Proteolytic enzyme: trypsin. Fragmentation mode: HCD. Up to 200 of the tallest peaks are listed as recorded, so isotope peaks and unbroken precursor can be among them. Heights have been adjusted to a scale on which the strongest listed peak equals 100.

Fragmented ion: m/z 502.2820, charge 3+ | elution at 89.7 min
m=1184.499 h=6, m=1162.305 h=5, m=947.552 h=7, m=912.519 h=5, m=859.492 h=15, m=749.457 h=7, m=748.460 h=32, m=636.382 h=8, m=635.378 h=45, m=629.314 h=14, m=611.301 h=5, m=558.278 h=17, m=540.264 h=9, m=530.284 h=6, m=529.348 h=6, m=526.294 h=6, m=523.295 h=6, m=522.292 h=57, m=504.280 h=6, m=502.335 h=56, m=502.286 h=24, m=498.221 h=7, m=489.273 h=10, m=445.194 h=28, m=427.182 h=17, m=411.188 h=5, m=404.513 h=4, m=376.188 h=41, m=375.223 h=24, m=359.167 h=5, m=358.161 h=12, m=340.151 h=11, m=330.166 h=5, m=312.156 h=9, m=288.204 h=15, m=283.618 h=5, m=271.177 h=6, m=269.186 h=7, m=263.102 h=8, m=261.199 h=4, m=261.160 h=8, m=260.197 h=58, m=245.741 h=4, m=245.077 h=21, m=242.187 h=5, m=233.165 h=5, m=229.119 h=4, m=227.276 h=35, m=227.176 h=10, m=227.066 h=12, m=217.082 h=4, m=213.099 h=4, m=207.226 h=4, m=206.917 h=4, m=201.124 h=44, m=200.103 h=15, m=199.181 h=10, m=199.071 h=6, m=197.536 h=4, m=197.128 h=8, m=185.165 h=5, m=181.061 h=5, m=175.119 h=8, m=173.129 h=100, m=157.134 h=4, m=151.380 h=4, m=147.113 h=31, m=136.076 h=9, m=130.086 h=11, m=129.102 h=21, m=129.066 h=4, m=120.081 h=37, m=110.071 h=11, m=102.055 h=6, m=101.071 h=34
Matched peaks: 101.071 -> immonium Q, 102.055 -> immonium E, 120.081 -> immonium F, 129.102 -> y1-H2O, 130.086 -> y1-NH3, 147.113 -> y1, 173.129 -> a2, 199.181 -> internal LI-CO, 200.103 -> internal AQ, 201.124 -> b2, 217.082 -> internal ED-CO, 227.066 -> internal ED-H2O, 227.176 -> internal LI, 229.119 -> internal DL, 233.165 -> internal IF-CO, 242.187 -> y2-H2O, 245.077 -> internal ED, 260.197 -> y2, 261.160 -> internal IF, 261.199 -> y2 13C, 263.102 -> internal FD, 312.156 -> b3-H2O, 330.166 -> b3, 340.151 -> internal IED-H2O, 358.161 -> internal IED, 359.167 -> internal IED 13C, 375.223 -> y3, 376.188 -> internal IFD, 427.182 -> b4-H2O, 445.194 -> b4, 489.273 -> internal LIFD, 504.280 -> y4-H2O, 522.292 -> y4, 523.295 -> y4 13C, 530.284 -> a5, 540.264 -> b5-H2O, 558.278 -> b5, 611.301 -> b6-H2O, 629.314 -> b6, 635.378 -> y5, 636.382 -> y5 13C, 748.460 -> y6, 749.457 -> y6 13C, 859.492 -> y7-NH3, 947.552 -> y8
Assignment: SIEDLAQLIFDLK
Posterior probability: 99%
Other candidates: -
Elemental formula: C69H113N15O22
Theoretical neutral mass: 1503.8185 Da
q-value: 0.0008
Measured neutral mass: 1503.824 Da